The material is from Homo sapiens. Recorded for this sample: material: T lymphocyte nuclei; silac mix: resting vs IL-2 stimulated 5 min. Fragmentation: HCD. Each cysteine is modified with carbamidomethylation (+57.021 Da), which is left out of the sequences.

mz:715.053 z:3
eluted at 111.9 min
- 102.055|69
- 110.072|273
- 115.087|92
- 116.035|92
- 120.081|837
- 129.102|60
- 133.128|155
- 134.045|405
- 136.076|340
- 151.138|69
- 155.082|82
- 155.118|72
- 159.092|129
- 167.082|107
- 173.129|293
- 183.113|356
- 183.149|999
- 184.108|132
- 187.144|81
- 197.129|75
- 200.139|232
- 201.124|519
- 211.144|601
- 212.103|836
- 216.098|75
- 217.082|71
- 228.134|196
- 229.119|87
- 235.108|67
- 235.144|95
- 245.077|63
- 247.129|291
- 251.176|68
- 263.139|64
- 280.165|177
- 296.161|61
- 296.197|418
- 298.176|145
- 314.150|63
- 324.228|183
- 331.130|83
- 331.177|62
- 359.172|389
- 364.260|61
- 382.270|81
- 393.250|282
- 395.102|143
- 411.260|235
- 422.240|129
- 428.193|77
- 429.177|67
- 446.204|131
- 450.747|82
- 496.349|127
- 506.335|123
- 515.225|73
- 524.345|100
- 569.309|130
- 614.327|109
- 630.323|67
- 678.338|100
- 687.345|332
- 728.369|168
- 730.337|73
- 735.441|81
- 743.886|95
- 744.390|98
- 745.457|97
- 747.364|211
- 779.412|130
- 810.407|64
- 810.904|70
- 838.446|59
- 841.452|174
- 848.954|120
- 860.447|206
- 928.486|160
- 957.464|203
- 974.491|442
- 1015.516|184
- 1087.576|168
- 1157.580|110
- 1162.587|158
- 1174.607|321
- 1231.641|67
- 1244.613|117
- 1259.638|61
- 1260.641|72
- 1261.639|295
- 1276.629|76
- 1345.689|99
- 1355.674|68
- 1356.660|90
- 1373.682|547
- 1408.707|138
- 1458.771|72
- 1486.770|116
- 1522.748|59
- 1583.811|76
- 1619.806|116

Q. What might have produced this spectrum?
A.
1. ISLPLPNFSSLNLRETNLD, secure, 99%

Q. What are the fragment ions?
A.
- y1, 134.045
- y2, 247.129
- y6, 747.364
- y7, 860.447
- y8, 974.491
- y9, 1087.576
- y10, 1174.607
- y11, 1261.639
- y12, 1408.707
- y13, 1522.748
- y14, 1619.806
- y14++, 810.407
- b2, 201.124
- b4, 411.260
- b5, 524.345
- b7, 735.441
- y1-H2O, 116.035
- y2-H2O, 229.119
- y6-NH3, 730.337
- y8-NH3, 957.464
- y10-NH3, 1157.580
- y11-NH3, 1244.613
- b2-H2O, 183.113
- b3-H2O, 296.197
- b4-H2O, 393.250
- b5-H2O, 506.335
- a2, 173.129
- a5, 496.349
- int. LP-CO, 183.149
- int. PN-CO, 184.108
- int. LN-CO, 200.139
- int. LP, 211.144
- int. PN, 212.103
- int. TN, 216.098
- int. LN, 228.134
- int. FS, 235.108
- int. SLP-H2O, 280.165
- int. SLP, 298.176
- int. LPL, 324.228
- int. PNF, 359.172
- int. PLPN, 422.240
- int. PNFS, 446.204
- int. PLPNF, 569.309
- immonium E, 102.055
- immonium F, 120.081
- y14++ isotope, 810.904

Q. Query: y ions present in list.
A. y1, y2, y6, y7, y8, y9, y10, y11, y12, y13 and y14.

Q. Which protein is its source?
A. Vimentin (VIM, P08670), residues 411 to 429.

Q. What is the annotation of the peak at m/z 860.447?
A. The ion at m/z 860.447 is y7, corresponding to the last 7 residues (LRETNLD), charge 1+.